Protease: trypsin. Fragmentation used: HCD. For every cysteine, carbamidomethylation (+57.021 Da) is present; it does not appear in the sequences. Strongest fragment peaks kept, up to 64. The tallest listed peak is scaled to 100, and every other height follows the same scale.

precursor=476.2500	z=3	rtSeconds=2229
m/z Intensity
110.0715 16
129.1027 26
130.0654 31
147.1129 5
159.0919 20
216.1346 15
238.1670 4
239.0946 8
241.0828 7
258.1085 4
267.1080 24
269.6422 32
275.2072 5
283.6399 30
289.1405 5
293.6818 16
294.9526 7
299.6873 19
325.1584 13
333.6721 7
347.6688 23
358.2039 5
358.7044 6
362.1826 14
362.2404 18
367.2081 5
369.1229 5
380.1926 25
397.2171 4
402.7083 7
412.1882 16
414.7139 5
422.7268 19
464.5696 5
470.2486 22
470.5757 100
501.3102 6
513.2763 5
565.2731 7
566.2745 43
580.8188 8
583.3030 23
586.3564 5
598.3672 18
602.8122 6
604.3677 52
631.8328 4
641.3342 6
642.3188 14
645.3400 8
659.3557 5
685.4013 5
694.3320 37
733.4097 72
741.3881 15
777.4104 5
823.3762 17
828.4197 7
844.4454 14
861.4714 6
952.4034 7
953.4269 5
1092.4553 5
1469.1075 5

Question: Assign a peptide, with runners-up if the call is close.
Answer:
* HELWQEELSKK, firm

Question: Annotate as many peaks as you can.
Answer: {"110.0715": "Imm-H", "129.1027": "y1-H2O", "147.1129": "y1", "159.0919": "Imm-W", "216.1346": "internal SK", "238.1670": "y4++", "258.1085": "internal QE", "267.1080": "b2", "275.2072": "y2", "283.6399": "b4++", "293.6818": "y5-H2O++", "347.6688": "b5++", "358.2039": "y6-H2O++", "362.1826": "b3-H2O", "362.2404": "y3", "367.2081": "y6++", "380.1926": "b3", "412.1882": "b6++", "422.7268": "y7-NH3++", "470.2486": "parent-H2O+++", "470.5757": "parent-NH3+++", "566.2745": "b4", "580.8188": "y9++", "586.3564": "y5-H2O", "604.3677": "y5", "645.3400": "y10++", "694.3320": "b5", "733.4097": "y6", "823.3762": "b6", "844.4454": "y7-NH3", "861.4714": "y7"}

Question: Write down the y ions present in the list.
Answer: y1, y2, y3, y4, y5, y6, y7, y9 and y10.

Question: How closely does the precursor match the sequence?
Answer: Calculated m/z: 476.2490; error: +2.1 ppm.

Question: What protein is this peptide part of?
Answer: Kinesin-associated protein 3 (KIFAP3, Q92845), residues 234 to 244.